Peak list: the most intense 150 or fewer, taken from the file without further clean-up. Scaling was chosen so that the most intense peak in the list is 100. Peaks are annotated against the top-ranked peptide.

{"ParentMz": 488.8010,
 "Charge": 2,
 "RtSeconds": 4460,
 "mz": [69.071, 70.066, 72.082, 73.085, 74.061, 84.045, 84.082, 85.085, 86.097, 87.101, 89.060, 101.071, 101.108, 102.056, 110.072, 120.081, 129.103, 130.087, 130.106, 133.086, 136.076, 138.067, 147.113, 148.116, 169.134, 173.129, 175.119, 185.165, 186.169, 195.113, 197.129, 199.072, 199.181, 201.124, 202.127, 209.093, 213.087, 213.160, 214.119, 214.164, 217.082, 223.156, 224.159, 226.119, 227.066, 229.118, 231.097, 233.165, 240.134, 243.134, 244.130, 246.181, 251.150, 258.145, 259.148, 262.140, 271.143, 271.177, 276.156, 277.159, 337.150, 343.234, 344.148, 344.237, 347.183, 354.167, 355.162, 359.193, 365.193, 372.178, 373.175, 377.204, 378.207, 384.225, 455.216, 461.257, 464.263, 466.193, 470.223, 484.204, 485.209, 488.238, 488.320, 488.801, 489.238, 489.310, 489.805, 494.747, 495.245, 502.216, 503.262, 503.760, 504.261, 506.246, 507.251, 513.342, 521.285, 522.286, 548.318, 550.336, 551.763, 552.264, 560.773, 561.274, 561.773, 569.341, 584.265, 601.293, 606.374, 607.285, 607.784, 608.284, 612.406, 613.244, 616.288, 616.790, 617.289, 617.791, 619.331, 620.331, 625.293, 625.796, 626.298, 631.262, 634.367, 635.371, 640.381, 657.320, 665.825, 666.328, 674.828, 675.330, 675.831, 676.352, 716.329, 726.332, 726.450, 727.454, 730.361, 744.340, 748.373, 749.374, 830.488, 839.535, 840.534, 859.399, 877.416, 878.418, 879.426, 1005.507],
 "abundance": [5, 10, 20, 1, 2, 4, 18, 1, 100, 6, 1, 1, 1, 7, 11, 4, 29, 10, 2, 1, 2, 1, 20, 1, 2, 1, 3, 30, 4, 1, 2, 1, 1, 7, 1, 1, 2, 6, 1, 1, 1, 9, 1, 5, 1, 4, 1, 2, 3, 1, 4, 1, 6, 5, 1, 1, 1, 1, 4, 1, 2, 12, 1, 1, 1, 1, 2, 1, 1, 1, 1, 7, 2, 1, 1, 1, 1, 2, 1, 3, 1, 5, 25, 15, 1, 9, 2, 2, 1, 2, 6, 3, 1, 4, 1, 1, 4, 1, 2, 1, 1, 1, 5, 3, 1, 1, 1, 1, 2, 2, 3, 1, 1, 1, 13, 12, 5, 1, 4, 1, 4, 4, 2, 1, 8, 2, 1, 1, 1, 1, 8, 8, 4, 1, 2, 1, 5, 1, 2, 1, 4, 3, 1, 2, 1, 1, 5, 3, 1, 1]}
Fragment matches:
y_1 147.11
y_2 246.18
y_3 343.23
y_5 513.34
y_6 612.41
y_7 726.45
y_8 839.54
b_2 251.15
b_3 365.19
b_4 464.26
b_5 521.29
b_6 634.37
b_8 830.49
y_1-18 129.10
y_1-17 130.09
b_3-18 347.18
a_2 223.16
a_6 606.37
precursor^2 488.80
internal PV-28 169.13
internal PV 197.13
internal NV 214.12
internal NVG 271.14
internal INVG 384.23
imm. P 70.07
imm. V 72.08
imm. K-17 84.08
imm. L/I 86.10
imm. K 101.11
imm. H 110.07
imm. V 13C 73.09
imm. K-17 13C 85.09
imm. L/I 13C 87.10
y_1-18 13C 130.11
y_1 13C 148.12
a_2 13C 224.16
y_3 13C 344.24
b_5 13C 522.29
b_6 13C 635.37
y_7 13C 727.45
y_8 13C 840.53
Match: HINVGIPVK
Confidence: near certain
Next best: n/a
Modifications: none | Chemical formula: C45H77N13O11 | Theoretical neutral mass: 975.5866 Da | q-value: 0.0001 | From protein: 5'-3' exoribonuclease 1 (XRN1, P22147) | Protein's organism: Saccharomyces cerevisiae | Precursor neutral mass: 975.587 Da | Order not fixed by the main ion series: none

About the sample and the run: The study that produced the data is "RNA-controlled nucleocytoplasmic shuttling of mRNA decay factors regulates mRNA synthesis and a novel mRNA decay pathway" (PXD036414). The sample comes from Saccharomyces cerevisiae. The study asks how nucleocytoplasmic shuttling of the yeast mRNA decay factor Xrn1, imported by the karyopherin Kap120 through two nuclear localization sequences, controls mRNA synthesis and decay. Proteomics runs profile the interactome of FLAG-tagged Xrn1 purified from yeast. Recorded for this sample: treatment: anti-FLAG pull-down (bait Xrn1-FLAG); extract: SDS-PAGE in-gel tryptic digest. Enzyme: trypsin. The mass spectrometer used was Q Exactive, with HCD as the fragmentation method.